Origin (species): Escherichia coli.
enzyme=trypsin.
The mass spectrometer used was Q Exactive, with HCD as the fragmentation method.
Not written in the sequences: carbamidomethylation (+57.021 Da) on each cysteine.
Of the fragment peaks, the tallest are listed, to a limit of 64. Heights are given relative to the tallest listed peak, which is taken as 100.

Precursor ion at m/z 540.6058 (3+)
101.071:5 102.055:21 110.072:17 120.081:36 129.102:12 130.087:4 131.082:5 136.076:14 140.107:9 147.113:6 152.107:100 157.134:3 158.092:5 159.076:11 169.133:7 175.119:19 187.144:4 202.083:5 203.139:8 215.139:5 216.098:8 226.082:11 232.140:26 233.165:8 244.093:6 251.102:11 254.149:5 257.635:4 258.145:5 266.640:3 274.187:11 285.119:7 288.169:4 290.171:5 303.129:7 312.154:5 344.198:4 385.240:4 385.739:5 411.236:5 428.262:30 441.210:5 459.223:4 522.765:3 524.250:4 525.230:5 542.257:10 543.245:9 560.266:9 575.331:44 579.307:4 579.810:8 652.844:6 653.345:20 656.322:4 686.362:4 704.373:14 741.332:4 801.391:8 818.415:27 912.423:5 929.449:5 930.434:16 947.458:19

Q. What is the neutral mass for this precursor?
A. From (m/z − 1.00728) × 3 we get 1618.796 Da.

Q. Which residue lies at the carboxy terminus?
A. R (arginine).

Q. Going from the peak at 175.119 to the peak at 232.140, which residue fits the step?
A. The spacing of 57.021 matches glycine (G), whose residue mass is 57.021.

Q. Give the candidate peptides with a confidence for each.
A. TGVSNTLENEFK[Crotonyl]GR
Conf.: 0.99

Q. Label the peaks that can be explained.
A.
ion	m/z
immonium E	102.055
immonium F	120.081
a2	131.082
y1-NH3	158.092
b2	159.076
y1	175.119
int(TL-CO)	187.144
int(SN)	202.083
int(TL)	215.139
int(NT)	216.098
int(EN-H2O)	226.082
y2	232.140
int(EN)	244.093
int(K[Crotonyl]G)	254.149
b3	258.145
int(SNT-H2O)	285.119
y4 2+	288.169
int(SNT)	303.129
int(FK[Crotonyl])	344.198
y3-NH3	411.236
y3	428.262
b5-H2O	441.210
b5	459.223
b6-H2O	542.257
b6-NH3	543.245
b6	560.266
y4	575.331
b7-NH3	656.322
y5-H2O	686.362
y5	704.373
y6-NH3	801.391
y6	818.415
y7-H2O	929.449
y7-NH3	930.434
y7	947.458

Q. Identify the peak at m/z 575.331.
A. At m/z 575.331: y4, corresponding to the last 4 residues (FKGR), charge 1+.

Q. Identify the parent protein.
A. Chaperone protein Skp (skp, P0AEU9), residues 40 to 53.

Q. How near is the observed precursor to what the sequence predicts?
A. With a calculated m/z of 540.6056, the error comes to +0.3 ppm.

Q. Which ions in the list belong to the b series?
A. b2, b3, b5 and b6.